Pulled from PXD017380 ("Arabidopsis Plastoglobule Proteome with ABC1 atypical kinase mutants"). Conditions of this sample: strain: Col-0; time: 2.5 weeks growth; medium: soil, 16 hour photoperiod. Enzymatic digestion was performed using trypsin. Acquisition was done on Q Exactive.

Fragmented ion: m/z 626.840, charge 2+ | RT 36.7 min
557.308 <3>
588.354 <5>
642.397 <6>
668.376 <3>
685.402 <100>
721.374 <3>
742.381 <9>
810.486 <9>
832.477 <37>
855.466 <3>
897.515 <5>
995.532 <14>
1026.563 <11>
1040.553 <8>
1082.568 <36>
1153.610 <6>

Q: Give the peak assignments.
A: 588.35 (y5), 685.40 (y6), 832.48 (y7), 995.53 (y8), 1082.57 (y9), 1153.61 (y10), 668.38 (y6-NH3)

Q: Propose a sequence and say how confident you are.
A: VASYFPSVNLR
Match confidence: confident
Not ruled out: n/a

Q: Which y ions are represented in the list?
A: y5, y6, y7, y8, y9 and y10.

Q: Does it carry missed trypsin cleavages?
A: The peptide contains none.